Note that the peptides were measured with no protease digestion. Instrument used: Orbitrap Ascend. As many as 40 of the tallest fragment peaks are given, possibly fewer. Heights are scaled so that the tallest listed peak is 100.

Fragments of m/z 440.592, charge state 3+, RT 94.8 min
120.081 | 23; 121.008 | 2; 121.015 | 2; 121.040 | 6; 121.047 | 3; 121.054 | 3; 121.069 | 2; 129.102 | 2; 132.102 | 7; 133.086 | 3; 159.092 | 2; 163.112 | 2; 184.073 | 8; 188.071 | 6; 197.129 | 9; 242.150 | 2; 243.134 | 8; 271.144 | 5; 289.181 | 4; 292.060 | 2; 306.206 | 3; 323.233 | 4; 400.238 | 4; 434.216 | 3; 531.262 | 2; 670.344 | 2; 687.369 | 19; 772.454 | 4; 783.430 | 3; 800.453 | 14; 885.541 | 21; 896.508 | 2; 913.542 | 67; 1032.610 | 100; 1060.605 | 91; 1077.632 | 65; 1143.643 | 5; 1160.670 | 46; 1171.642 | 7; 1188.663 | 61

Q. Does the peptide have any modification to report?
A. No, none to report.

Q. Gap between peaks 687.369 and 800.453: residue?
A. Gap of 113.084 observed, consistent with residue mass 113.084 for leucine or isoleucine (L/I).

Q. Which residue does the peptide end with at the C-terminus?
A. Leucine or isoleucine, i.e. L/I.

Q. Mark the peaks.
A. 132.102 y1, 434.216 b3, 687.369 b5, 800.453 b6, 913.542 b7, 1060.605 b8, 1188.663 b9, 242.150 y2-H2O, 243.134 y2-NH3, 670.344 b5-NH3, 783.430 b6-NH3, 896.508 b7-NH3, 1171.642 b9-NH3, 772.454 a6, 885.541 a7, 1032.610 a8, 1160.670 a9, 120.081 imm(F)

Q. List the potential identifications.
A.
1. RYNPRILFQL (confident)

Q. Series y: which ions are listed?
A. y1.

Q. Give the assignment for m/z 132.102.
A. m/z 132.102 is due to y1, that is, the last residue (L), charge 1+.

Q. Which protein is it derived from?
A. WASH complex subunit 5 (WASHC5, Q12768), residues 404 to 413.

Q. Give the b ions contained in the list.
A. b3, b5, b6, b7, b8 and b9.